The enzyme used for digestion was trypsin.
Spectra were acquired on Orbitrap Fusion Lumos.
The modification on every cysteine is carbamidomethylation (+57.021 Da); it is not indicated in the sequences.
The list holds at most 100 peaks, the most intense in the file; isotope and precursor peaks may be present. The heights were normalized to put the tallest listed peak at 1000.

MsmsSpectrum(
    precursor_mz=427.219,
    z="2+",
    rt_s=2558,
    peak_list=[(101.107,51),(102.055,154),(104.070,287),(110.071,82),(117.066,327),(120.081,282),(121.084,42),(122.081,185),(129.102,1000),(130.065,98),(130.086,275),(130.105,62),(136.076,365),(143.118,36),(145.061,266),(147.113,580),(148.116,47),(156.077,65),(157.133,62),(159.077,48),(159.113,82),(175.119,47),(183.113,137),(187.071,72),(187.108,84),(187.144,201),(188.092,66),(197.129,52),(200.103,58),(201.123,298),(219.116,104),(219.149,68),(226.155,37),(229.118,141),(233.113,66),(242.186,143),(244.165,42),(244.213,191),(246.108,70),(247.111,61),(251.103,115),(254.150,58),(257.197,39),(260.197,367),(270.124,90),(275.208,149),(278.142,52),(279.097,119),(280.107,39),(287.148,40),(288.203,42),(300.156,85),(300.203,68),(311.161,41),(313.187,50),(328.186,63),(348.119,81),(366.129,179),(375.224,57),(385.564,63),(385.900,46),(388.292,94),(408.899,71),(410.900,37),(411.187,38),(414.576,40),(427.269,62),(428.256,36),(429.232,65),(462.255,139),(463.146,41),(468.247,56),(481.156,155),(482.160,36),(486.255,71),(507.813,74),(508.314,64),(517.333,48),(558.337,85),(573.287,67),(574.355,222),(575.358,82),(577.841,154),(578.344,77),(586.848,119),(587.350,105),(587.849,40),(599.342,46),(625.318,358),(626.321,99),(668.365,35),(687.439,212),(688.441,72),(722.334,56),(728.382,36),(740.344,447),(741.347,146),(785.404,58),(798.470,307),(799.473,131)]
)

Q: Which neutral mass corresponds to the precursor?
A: 852.423 Da [(m/z − 1.00728) × 2].

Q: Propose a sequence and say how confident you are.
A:
1. LDYSDIK (0.99)

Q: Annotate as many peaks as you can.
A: 147.11: y1; 260.20: y2; 375.22: y3; 462.26: y4; 625.32: y5; 740.34: y6; 229.12: b2; 129.10: y1-H2O; 130.09: y1-NH3; 242.19: y2-H2O; 722.33: y6-H2O; 201.12: a2; 348.12: internal DYS-H2O; 366.13: internal DYS; 481.16: internal DYSD; 101.11: Imm-K; 136.08: Imm-Y; 130.11: y1-H2O iso1; 148.12: y1 iso1; 482.16: internal DYSD iso1; 626.32: y5 iso1; 741.35: y6 iso1

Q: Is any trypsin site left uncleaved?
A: Missed sites: 0.

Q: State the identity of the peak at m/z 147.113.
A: m/z 147.113 is labelled y1, which refers to the last residue (K), charge 1+.